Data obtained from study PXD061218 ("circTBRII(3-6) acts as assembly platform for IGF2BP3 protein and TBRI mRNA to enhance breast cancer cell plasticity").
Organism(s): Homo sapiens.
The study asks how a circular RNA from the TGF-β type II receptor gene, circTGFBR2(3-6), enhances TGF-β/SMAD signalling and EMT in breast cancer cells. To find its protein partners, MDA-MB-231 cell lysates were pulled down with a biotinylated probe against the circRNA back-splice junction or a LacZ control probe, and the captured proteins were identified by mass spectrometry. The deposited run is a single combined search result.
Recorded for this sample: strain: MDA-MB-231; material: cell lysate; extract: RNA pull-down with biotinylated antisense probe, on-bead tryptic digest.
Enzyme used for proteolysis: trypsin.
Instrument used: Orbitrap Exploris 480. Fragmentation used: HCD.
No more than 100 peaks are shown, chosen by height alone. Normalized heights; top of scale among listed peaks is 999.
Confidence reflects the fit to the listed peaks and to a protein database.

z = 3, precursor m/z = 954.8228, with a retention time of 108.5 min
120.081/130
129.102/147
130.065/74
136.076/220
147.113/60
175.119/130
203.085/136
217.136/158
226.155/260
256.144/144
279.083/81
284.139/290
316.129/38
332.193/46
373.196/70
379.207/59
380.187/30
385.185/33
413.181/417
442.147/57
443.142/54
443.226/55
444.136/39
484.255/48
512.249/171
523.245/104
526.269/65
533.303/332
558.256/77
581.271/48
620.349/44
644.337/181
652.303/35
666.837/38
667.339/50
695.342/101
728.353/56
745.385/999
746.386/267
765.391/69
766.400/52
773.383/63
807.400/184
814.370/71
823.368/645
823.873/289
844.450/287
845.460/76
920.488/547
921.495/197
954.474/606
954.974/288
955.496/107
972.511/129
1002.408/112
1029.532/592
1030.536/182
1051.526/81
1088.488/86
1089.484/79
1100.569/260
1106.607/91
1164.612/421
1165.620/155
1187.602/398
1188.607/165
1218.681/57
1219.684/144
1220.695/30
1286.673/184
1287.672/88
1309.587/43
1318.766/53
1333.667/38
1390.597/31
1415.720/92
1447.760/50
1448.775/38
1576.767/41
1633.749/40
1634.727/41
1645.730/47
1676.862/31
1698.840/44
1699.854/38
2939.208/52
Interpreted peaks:
* 136.076 = imm(Y)
* 175.119 = y1
* 217.136 = a2
* 226.155 = int PK
* 256.144 = int PW-CO
* 284.139 = int PW
* 316.129 = int WE
* 373.196 = y7²⁺
* 413.181 = int PWE
* 512.249 = int PWEV
* 526.269 = b9²⁺
* 533.303 = y5
* 644.337 = int PKPGTY
* 695.342 = int PGTYYL
* 728.353 = y7-NH3
* 745.385 = y7
* 746.386 = y7 13C
* 844.450 = y8
* 845.460 = y8 13C
* 972.511 = y9
* 1029.532 = y10
* 1030.536 = y10 13C
* 1051.526 = b9
* 1100.569 = y11
* 1164.612 = b10
* 1165.620 = b10 13C
* 1187.602 = y12
* 1188.607 = y12 13C
* 1286.673 = y13
* 1287.672 = y13 13C
* 1415.720 = y14
* 1698.840 = y16
* 1699.854 = y16 13C
Best match: MLPKPGTYYLPWEVSAGQVPDGSTLR, probable, 90%
Modifications: none; Formula: C131H200N32O38S; Precursor error: +1.5 ppm; Matched intensity: 56%; Source protein: CST complex subunit TEN1 (TEN1, Q86WV5); Location: 2-27; Protein's organism: Homo sapiens; Residues the ladder does not order: M1-Y9, P11-W12, P20-D21, G22-L25